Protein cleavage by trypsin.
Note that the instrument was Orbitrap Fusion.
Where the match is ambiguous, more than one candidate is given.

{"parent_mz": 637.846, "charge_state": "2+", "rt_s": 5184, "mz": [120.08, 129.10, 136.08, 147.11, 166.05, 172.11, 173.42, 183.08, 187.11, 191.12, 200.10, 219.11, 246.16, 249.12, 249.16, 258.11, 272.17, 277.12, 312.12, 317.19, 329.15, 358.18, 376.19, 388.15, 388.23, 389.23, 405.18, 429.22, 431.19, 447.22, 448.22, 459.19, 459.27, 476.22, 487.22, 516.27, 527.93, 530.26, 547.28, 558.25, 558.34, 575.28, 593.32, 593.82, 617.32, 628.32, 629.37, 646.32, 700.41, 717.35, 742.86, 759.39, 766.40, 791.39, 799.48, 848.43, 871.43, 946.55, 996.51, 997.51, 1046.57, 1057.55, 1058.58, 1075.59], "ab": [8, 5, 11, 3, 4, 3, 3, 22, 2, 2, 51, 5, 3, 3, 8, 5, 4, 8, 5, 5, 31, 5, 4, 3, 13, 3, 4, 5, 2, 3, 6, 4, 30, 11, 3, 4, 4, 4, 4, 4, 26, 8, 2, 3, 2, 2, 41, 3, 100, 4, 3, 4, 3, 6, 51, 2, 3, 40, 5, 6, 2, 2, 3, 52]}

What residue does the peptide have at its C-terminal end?
Alanine [A].

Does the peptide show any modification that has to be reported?
None to report.

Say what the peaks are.
246.16 is y2 +RA, 317.19 is y3 +A, 388.23 is y4 +A, 459.27 is y5 +A, 558.34 is y6 +V, 629.37 is y7 +A, 700.41 is y8 +A, 799.48 is y9 +V, 946.55 is y10 +F, 1075.59 is y11 +E, 200.10 is b2 +AQ, 329.15 is b3 +E, 476.22 is b4 +F, 575.28 is b5 +V, 646.32 is b6 +A, 717.35 is b7 +A, 593.32 is b12^2, 183.08 is b2-17, 312.12 is b3-17, 459.19 is b4-17, 558.25 is b5-17, 172.11 is a2, 448.22 is a4, 249.12 is int. EF-28, 258.11 is int. QE, 277.12 is int. EF, 358.18 is int. EFV-18, 376.19 is int. EFV, 405.18 is int. QEF, 447.22 is int. EFVA, 120.08 is imm(F), 593.82 is b12^2+i

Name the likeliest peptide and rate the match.
AQEFVAAVAAARA
Confidence: 99%